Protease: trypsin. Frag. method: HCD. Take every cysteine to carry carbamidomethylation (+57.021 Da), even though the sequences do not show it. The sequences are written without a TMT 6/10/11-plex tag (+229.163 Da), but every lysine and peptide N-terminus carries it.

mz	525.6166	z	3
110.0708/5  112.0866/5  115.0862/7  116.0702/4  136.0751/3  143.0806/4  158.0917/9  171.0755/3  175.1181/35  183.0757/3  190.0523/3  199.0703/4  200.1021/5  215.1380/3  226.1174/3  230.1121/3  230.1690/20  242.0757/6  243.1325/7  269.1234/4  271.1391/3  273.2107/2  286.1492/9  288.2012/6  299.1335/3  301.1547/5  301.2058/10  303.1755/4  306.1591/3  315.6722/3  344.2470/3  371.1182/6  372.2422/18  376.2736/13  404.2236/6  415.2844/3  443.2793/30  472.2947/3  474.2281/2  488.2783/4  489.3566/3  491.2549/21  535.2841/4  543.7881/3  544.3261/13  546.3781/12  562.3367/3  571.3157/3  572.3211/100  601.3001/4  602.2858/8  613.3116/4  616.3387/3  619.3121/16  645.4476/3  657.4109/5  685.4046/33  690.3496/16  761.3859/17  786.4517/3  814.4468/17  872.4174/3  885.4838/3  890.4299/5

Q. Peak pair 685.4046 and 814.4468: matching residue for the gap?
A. The step is 129.0422; glutamate (E) has residue mass 129.0426 and matches it.

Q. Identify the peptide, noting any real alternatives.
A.
1) AAAELEAAQSTQR | almost certain

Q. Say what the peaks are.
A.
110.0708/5[unknown]  112.0866/5[R-NH3 immonium]  115.0862/7[int(AA-CO)]  116.0702/4[unknown]  136.0751/3[unknown]  143.0806/4[int(AA)]  158.0917/9[y1-NH3]  171.0755/3[unknown]  175.1181/35[y1]  183.0757/3[unknown]  190.0523/3[unknown]  199.0703/4[unknown]  200.1021/5[int(AQ)]  215.1380/3[int(EL-CO)]  226.1174/3[unknown]  230.1121/3[int(TQ)]  230.1690/20[tag ion]  242.0757/6[unknown]  243.1325/7[int(EL)]  269.1234/4[unknown]  271.1391/3[int(AAQ)]  273.2107/2[a1]  286.1492/9[y2-NH3]  288.2012/6[unknown]  299.1335/3[unknown]  301.1547/5[y5-H2O++]  301.2058/10[b1]  303.1755/4[y2]  306.1591/3[unknown]  315.6722/3[unknown]  344.2470/3[a2]  371.1182/6[unknown]  372.2422/18[b2]  376.2736/13[unknown]  404.2236/6[y3]  415.2844/3[a3]  443.2793/30[b3]  472.2947/3[unknown]  474.2281/2[y4-NH3]  488.2783/4[unknown]  489.3566/3[unknown]  491.2549/21[y4]  535.2841/4[unknown]  543.7881/3[unknown]  544.3261/13[a4]  546.3781/12[unknown]  562.3367/3[unknown]  571.3157/3[unknown]  572.3211/100[b4]  601.3001/4[y5-H2O]  602.2858/8[y5-NH3]  613.3116/4[unknown]  616.3387/3[unknown]  619.3121/16[y5]  645.4476/3[unknown]  657.4109/5[a5]  685.4046/33[b5]  690.3496/16[y6]  761.3859/17[y7]  786.4517/3[a6]  814.4468/17[b6]  872.4174/3[y8-H2O]  885.4838/3[b7]  890.4299/5[y8]

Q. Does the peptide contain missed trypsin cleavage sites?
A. Missed sites: 0.

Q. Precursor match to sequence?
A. Referenced to the computed m/z of 525.6160, the error is +1.1 ppm.

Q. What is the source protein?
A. Uncharacterized protein (CHLRE_03g159000v5, A0A2K3DW89), residues 1739 to 1751.

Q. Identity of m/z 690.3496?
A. m/z 690.3496 = y6; the last 6 residues (AQSTQR), charge 1+.